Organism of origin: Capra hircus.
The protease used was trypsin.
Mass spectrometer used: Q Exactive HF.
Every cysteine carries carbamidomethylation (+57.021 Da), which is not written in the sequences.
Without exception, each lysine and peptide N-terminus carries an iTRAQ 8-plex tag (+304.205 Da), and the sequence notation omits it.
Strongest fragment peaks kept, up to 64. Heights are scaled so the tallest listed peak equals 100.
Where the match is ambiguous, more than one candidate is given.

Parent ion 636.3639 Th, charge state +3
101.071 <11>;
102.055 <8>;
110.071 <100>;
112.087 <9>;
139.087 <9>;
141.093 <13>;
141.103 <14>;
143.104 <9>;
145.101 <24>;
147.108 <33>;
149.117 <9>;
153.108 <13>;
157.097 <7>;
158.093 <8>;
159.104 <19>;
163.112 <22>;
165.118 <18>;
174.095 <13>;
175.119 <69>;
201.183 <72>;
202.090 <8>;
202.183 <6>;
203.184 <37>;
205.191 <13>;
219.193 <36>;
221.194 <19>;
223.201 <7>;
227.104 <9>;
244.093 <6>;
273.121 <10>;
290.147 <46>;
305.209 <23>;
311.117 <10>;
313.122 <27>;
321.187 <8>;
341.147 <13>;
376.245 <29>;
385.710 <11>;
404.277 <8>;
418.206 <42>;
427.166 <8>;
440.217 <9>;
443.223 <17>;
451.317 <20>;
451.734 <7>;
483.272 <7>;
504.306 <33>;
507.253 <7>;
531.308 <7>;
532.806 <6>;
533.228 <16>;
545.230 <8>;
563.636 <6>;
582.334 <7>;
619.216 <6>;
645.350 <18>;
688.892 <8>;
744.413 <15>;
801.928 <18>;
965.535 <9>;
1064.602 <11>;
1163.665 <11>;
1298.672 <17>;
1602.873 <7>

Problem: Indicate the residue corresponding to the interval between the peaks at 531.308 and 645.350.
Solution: A residue mass of 114.043, that of asparagine (N), matches the observed gap of 114.042.

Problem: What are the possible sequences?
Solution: PENVVVKDQDR (99%)

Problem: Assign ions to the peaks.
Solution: 101.071 is immonium Q, 102.055 is immonium E, 112.087 is immonium R-NH3, 158.093 is y1-NH3, 175.119 is y1, 273.121 is y2-NH3, 290.147 is y2, 418.206 is y3, 483.272 is y5++, 531.308 is b2, 532.806 is y6++, 533.228 is y4, 582.334 is y7++, 645.350 is b3, 688.892 is y9++, 744.413 is b4, 965.535 is y5, 1064.602 is y6, 1163.665 is y7

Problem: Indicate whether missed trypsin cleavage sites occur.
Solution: 1 missed: after K7.

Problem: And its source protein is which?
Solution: Serpin domain-containing protein (LOC102174166, A0A452EWZ3), residues 92 to 102; it is shared, with other genes numbering 1.

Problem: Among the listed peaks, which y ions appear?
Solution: y1, y2, y3, y4, y5, y6, y7 and y9.